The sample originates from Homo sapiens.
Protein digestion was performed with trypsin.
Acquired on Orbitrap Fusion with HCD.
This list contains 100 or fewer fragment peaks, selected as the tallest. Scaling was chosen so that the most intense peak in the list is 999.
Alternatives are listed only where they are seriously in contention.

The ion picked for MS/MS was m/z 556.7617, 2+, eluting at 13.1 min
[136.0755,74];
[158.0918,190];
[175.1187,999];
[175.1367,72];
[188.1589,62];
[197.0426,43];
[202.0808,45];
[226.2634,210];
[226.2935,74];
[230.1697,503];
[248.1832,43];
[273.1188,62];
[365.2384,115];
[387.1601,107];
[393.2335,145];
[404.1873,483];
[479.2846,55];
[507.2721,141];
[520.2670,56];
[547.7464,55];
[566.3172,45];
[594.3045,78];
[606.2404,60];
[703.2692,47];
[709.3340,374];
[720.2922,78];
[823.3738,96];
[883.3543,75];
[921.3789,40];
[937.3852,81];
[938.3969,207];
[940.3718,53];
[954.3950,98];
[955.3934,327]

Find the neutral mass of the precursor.
M = (m/z − 1.00728) × 2 = 1111.509 Da.

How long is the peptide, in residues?
Peptide length = 7 residues.

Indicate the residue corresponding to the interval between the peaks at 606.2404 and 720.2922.
They sit 114.0518 apart, and that matches asparagine (N) (residue mass 114.0429).

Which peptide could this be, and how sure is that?
[TMT6plex]-YNSDNDR
Estimated confidence: 0.99
Alternatives: none found

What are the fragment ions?
175.1187 → y1 +R
404.1873 → y3 +ND
606.2404 → y5 +SD
720.2922 → y6 +N
393.2335 → b1 +[TMT6plex]-Y
507.2721 → b2 +N
594.3045 → b3 +S
709.3340 → b4 +D
823.3738 → b5 +N
938.3969 → b6 +D
158.0918 → y1-NH3
273.1188 → y2-NH3
387.1601 → y3-NH3
703.2692 → y6-NH3
921.3789 → b6-NH3
365.2384 → a1
479.2846 → a2
566.3172 → a3
547.7464 → precursor-H2O 2+
202.0808 → int. NS
136.0755 → imm Y
230.1697 → cleaved tag